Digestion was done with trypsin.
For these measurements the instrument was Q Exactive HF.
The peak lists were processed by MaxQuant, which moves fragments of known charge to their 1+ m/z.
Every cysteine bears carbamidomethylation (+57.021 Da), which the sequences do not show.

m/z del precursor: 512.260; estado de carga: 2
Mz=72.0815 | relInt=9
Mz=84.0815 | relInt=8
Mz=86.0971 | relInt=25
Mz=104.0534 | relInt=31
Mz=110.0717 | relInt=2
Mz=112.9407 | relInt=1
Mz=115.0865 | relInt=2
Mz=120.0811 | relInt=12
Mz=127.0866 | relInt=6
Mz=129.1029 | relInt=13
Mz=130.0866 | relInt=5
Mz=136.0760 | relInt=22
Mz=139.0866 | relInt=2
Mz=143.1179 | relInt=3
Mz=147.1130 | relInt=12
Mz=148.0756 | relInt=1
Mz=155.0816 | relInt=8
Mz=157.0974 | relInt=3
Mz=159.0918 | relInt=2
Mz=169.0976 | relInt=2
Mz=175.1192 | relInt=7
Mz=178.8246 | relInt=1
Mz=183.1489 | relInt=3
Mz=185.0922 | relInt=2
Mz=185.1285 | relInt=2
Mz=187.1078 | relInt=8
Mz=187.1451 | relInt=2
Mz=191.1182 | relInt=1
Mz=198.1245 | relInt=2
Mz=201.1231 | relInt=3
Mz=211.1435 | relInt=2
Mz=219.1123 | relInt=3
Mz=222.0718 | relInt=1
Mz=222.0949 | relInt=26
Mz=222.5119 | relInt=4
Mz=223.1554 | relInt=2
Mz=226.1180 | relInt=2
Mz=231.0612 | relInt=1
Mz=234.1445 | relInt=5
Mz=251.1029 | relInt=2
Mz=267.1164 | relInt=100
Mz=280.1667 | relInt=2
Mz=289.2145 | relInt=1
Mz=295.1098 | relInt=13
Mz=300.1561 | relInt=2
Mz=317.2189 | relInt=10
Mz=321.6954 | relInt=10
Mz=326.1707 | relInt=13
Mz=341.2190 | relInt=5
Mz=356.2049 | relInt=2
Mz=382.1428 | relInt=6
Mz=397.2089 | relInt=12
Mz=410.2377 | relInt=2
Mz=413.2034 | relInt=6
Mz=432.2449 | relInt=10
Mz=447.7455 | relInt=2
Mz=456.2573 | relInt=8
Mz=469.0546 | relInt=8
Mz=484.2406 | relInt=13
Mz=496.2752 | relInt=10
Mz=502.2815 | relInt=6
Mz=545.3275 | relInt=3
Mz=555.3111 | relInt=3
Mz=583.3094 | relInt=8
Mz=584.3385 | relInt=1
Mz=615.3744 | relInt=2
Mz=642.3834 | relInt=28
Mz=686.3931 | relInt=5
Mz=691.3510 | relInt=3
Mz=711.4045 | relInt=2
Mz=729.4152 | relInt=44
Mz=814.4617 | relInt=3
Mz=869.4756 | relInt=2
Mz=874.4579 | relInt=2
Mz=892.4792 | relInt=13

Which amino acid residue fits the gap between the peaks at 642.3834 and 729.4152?
The distance between the peaks is 87.0318, which fits the residue mass of serine (S), 87.0320.

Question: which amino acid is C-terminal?
Lysine, K.

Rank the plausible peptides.
MYSPLDAVK
Confidence in the match: highly likely, 90%

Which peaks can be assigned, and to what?
267.12: a2, 729.42: y7, 104.05: immonium M, 642.38: y6, 86.10: immonium L/I, 136.08: immonium Y, 295.11: b2, 129.10: y1-H2O, 326.17: internal-PLD, 892.48: y8, 147.11: y1, 397.21: internal-PLDA, 321.70: y6 2+, 317.22: y3, 432.24: y4, 496.28: internal-PLDAV, 72.08: immonium V, 84.08: immonium K-NH3, 382.14: b3, 413.20: internal-SPLD, 130.09: y1-NH3, 545.33: y5, 183.15: internal-PL-CO, 157.10: internal-SP-CO, 211.14: internal-PL, 711.40: y7-H2O, 251.10: internal-YS, 300.16: internal-LDA, 356.20: y7-H2O 2+, 185.09: internal-SP

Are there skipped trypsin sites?
No site was missed.